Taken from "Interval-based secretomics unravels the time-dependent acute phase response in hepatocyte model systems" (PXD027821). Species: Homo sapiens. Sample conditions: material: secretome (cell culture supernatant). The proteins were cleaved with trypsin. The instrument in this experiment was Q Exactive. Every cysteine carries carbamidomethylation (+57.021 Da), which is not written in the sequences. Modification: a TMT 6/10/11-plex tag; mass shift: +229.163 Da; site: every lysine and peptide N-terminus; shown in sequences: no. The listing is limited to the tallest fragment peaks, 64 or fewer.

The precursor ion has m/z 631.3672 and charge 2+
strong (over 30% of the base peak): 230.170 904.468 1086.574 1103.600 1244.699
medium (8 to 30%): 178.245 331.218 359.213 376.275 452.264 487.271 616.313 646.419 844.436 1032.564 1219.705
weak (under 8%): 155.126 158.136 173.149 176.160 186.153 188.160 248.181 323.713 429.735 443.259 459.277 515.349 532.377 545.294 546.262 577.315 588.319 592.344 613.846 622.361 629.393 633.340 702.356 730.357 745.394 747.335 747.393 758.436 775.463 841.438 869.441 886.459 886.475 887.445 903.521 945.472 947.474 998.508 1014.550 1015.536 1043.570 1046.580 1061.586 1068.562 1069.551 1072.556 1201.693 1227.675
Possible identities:
1. EDAANRK: 80%
Peaks accounted for: 230.170 intact tag; 331.218 a1; 359.213 b1; 376.275 y1; 443.259 y6-H2O^2; 452.264 y6^2; 515.349 y2-NH3; 532.377 y2; 588.319 a4; 616.313 b4; 622.361 prec-H2O^2; 629.393 y3-NH3; 646.419 y3; 730.357 b5; 886.459 b6; 903.521 y6